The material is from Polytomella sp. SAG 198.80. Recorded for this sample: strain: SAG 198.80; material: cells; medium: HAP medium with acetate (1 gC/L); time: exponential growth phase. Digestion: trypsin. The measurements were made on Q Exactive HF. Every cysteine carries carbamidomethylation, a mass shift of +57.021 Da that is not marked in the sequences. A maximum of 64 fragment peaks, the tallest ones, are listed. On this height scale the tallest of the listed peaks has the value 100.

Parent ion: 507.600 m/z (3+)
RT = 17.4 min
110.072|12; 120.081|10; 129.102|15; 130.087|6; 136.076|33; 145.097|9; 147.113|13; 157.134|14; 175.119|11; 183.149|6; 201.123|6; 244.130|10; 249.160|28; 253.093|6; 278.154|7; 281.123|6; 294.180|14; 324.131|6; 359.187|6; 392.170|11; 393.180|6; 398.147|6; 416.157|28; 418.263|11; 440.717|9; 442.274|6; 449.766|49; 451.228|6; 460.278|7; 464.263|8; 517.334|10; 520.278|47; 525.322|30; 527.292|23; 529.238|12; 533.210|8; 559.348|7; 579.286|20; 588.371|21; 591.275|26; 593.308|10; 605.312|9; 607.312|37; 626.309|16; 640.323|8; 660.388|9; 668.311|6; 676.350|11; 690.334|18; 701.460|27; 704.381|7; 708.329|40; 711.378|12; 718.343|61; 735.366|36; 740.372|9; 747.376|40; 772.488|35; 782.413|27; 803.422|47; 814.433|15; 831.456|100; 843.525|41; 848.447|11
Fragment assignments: 147.113: y1 +K, 711.378: y6, 782.413: y7 +A, 416.157: b3 +YDH, 529.238: b4 +L, 129.102: y1-H2O, 130.087: y1-NH3, 398.147: b3-H2O, 110.072: imm(H), 136.076: imm(Y)
Matches:
1. YDHLPLADAHLQK, 0.90
Modifications: none
Elemental formula: C69H105N19O20
Explained intensity: 14%
Protein: Uncharacterized protein (PPAR00522_LOCUS17192, A0A7S0VAJ5)
Residues whose order the peaks leave open: Y1-H3, P5-L6, D8-Q12
Probably co-isolated: YLQSPEFK, charge 2, m/z 506.26; its peaks: 294.180: y2, 520.278: y4, 607.312: y5, 718.343: b6, 735.366: y6, 848.447: y7